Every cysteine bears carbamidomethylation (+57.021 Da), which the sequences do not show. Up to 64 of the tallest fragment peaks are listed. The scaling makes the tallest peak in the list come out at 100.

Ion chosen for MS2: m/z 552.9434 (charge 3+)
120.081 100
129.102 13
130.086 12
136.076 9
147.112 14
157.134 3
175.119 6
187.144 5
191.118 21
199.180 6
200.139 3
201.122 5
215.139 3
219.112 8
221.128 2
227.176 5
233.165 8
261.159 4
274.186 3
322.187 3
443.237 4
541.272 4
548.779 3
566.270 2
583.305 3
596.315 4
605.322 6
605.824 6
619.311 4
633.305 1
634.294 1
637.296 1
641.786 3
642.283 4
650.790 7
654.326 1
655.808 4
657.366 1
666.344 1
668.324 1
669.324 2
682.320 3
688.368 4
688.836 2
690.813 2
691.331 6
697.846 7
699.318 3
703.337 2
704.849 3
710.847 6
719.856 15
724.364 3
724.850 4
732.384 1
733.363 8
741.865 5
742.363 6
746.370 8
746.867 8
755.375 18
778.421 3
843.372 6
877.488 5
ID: FANDIGTITLESPIK and a calcium ion in place of two protons (+37.947 Da), position not fixed by the fragments (about even); else AGQKGYHHRTEMNK (less likely)
Measured neutral mass: 1655.808 Da
Ion assignments (best match):
* 120.081 = imm F
* 129.102 = y1-H2O
* 130.086 = y1-NH3
* 147.112 = y1
* 187.144 = TI-CO internal
* 191.118 = a2
* 215.139 = TI internal
* 219.112 = b2
* 548.779 = y10 2+
* 596.315 = y11-H2O 2+
* 605.322 = y11 2+
* 605.824 = y11 2+ 13C
* 654.326 = y12-NH3 2+
* 710.847 = y13-H2O 2+
* 719.856 = y13 2+
* 746.370 = y14-H2O 2+
* 746.867 = y14-NH3 2+
* 755.375 = y14 2+

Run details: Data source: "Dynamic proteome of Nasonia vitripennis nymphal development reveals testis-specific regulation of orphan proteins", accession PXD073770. The material is from Nasonia vitripennis. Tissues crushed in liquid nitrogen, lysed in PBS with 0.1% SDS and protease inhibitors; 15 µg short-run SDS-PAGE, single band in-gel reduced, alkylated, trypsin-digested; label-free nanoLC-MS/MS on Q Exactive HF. Protein cleavage by trypsin. Data were collected on Q Exactive HF.